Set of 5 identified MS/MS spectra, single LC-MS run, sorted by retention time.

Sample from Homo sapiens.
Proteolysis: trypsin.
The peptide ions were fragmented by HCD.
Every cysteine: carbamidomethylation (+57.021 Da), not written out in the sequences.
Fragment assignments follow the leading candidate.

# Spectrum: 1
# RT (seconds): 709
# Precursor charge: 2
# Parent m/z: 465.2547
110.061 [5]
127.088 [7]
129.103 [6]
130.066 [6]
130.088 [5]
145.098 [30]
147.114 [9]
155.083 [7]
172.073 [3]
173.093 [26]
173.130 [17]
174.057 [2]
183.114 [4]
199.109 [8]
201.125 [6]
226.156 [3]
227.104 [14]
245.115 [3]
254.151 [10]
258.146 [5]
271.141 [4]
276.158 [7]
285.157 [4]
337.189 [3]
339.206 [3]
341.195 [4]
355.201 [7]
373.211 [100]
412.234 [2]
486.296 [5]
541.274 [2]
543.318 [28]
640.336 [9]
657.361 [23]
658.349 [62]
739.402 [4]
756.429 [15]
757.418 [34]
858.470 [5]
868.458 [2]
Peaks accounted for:
y1 147.114
y2 276.158
y3 373.211
y4 486.296
y5 543.318
y6 658.349
y7 757.418
y8 858.470
b2 173.093
y1-H2O 129.103
y1-NH3 130.088
y2-H2O 258.146
y3-H2O 355.201
y6-H2O 640.336
y7-H2O 739.402
b2-H2O 155.083
b3-H2O 254.151
a2 145.098
int. TV-CO 173.130
int. TV-H2O 183.114
int. PE-CO 199.109
int. TV 201.125
int. PE 227.104
Suggested sequence: ATVN(deam)GLPEK
Certainty: high, 99%

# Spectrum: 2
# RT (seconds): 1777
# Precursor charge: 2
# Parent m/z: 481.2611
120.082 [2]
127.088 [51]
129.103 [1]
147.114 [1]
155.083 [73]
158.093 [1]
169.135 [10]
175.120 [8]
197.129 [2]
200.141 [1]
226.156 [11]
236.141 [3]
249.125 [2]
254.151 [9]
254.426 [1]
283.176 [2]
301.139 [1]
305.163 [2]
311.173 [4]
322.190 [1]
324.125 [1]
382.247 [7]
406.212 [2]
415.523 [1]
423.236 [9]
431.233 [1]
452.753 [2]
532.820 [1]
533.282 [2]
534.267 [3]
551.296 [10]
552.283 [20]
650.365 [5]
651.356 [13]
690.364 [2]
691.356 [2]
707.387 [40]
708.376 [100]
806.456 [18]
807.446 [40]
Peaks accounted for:
y1 175.120
y2 322.190
y3 423.236
y4 552.283
y5 651.356
y6 708.376
y7 807.446
y8++ 452.753
b2 155.083
b3 254.151
b4 311.173
y1-NH3 158.093
y2-NH3 305.163
y3-NH3 406.212
y4-H2O 534.267
y6-H2O 690.364
y6-NH3 691.356
b3-H2O 236.141
a2 127.088
a3 226.156
int. PV-CO 169.135
int. PV 197.129
int. TF 249.125
immonium F 120.082
Suggested sequence: GPVGVQ(deam)TFR
Certainty: high, 99%

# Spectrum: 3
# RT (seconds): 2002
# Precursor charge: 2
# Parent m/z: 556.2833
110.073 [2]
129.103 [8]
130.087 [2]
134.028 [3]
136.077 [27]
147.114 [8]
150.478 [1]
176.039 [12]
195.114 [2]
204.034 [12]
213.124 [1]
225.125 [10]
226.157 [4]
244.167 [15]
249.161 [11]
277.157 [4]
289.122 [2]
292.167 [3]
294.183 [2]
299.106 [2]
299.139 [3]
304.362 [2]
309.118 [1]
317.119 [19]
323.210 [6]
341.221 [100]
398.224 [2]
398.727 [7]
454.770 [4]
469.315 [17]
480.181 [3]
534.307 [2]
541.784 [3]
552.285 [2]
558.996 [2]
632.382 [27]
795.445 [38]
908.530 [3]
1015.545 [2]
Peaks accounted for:
y1 147.114
y2 244.167
y3 341.221
y4 469.315
y5 632.382
y6 795.445
y6++ 398.224
y7 908.530
y7++ 454.770
y1-H2O 129.103
y1-NH3 130.087
y2-H2O 226.157
y3-H2O 323.210
int. PP 195.114
int. IY-CO 249.161
int. IY 277.157
int. YK 292.167
int. YYKP 552.285
immonium Y 136.077
Suggested sequence: (carb)-CIYYKPPK
Certainty: fairly high, 90%

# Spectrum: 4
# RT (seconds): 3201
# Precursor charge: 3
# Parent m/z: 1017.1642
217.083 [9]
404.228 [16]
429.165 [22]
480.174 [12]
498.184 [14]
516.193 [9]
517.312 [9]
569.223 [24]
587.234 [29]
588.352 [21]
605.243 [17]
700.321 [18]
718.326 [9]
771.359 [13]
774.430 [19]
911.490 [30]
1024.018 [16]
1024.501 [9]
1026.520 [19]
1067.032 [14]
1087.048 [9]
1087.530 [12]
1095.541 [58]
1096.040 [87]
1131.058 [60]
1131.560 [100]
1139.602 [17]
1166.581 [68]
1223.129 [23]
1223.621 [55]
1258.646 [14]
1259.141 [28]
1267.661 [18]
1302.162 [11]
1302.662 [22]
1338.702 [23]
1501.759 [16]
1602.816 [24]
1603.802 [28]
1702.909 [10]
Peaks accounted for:
y3 404.228
y4 517.312
y5 588.352
y6 774.430
y7 911.490
y8 1026.520
y9 1139.602
y10 1267.661
y11 1338.702
y12 1501.759
y13 1602.816
y18++ 1067.032
y19++ 1095.541
y20++ 1131.058
y21++ 1166.581
y22++ 1223.129
y23++ 1258.646
y24++ 1302.162
b6 605.243
b7 718.326
b4-H2O 429.165
b5-H2O 516.193
b6-H2O 587.234
b7-H2O 700.321
b8-H2O 771.359
int. TD 217.083
y19++ iso1 1096.040
y20++ iso1 1131.560
y22++ iso1 1223.621
y23++ iso1 1259.141
y24++ iso1 1302.662
Suggested sequence: ETDTSALAAGSSQEVTYAQLDHWALTQR
Certainty: high, 99%

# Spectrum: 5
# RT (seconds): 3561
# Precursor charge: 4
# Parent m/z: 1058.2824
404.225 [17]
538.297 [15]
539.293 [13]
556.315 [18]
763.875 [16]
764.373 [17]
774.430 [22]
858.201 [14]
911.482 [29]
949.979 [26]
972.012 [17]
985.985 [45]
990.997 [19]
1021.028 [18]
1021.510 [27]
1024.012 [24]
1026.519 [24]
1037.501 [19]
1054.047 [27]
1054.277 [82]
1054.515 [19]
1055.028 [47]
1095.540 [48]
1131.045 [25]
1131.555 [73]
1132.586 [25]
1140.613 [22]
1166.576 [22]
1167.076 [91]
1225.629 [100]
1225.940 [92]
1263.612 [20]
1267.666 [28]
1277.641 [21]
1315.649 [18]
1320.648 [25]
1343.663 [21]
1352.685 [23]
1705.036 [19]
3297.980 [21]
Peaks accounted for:
y3 404.225
y6 774.430
y7 911.482
y8 1026.519
y10 1267.666
y19++ 1095.540
y20++ 1131.045
y21++ 1166.576
y25++ 1352.685
b6 556.315
b14++ 763.875
b18++ 949.979
b20++ 1021.028
y25-H2O++ 1343.663
b6-H2O 538.297
b6-NH3 539.293
b14++ iso1 764.373
Suggested sequence: ATVNGLPEKDRETDTSALAAGSSQEVTYAQLDHWALTQR
Certainty: fairly high, 90%